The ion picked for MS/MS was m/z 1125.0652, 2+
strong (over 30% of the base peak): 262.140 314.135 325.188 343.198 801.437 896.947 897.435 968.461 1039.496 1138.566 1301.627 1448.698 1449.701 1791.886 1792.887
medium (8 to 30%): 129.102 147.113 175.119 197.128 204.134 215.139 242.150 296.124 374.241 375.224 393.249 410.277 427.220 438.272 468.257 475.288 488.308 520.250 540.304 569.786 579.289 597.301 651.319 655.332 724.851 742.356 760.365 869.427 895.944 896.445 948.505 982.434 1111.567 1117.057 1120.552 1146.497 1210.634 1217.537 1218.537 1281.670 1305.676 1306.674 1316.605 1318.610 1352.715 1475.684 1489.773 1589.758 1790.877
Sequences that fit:
#1 ITGSHTYHAAVYFPSELLDK, 99%
Molecular formula: C104H153N25O31; Monoisotopic mass: 2248.1164 Da; Error: -0.3 ppm; Intensity explained: 52%; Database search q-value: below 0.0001; Order not fixed by the main ion series: I1-T2, G3-T6, P14-E16
Peak annotations: 129.102 (y1-H2O) | 147.113 (y1) | 197.128 (b2-H2O) | 215.139 (b2) | 242.150 (int. AAV) | 262.140 (y2) | 296.124 (int. PSE-H2O) | 314.135 (int. PSE) | 375.224 (y3) | 427.220 (int. PSEL) | 488.308 (y4) | 520.250 (b10++) | 540.304 (int. PSELL) | 569.786 (b11++) | 579.289 (b6-H2O) | 597.301 (b6) | 651.319 (b12++) | 655.332 (int. PSELLD) | 724.851 (b13++) | 742.356 (b7-H2O) | 760.365 (b7) | 801.437 (y7) | 948.505 (y8) | 968.461 (b9) | 1039.496 (b10) | 1111.567 (y9) | 1120.552 (b11-H2O) | 1138.566 (b11) | 1210.634 (y10) | 1281.670 (y11) | 1301.627 (b12) | 1352.715 (y12) | 1448.698 (b13) | 1449.701 (b13 iso1) | 1489.773 (y13)

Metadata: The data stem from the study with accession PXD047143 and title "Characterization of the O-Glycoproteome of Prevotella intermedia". In terms of species, the sample is from Prevotella intermedia ATCC 25611 = DSM 20706. Proteolytic enzyme: trypsin. Recorded on Orbitrap Fusion Lumos.